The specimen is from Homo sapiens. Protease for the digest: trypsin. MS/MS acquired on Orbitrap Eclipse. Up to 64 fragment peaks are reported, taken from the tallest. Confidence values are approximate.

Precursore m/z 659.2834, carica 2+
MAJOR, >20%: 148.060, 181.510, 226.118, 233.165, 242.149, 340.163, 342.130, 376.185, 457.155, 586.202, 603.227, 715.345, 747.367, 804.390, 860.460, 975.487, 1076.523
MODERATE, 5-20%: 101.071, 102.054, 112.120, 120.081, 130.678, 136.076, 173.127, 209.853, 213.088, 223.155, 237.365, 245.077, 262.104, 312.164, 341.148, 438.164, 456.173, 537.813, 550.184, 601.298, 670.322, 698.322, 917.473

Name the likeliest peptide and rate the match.
1. IFDPQNPDENE, very strong

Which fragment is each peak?
m/z 603.23: y5+
m/z 715.35: b6+
m/z 340.16: PQN internal
m/z 586.20: y5-NH3+
m/z 342.13: PDE internal
m/z 376.19: b3+
m/z 233.17: a2+
m/z 148.06: y1+
m/z 262.10: y2+
m/z 601.30: b5+
m/z 341.15: DPQ internal
m/z 245.08: y2-NH3+
m/z 456.17: NPDE internal
m/z 698.32: b6-NH3+
m/z 102.05: Imm-E
m/z 101.07: Imm-Q
m/z 120.08: Imm-F

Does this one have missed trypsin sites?
Missed sites: 0.

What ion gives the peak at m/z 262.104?
m/z 262.104 = y2+; the last 2 residues (NE), charge 1+.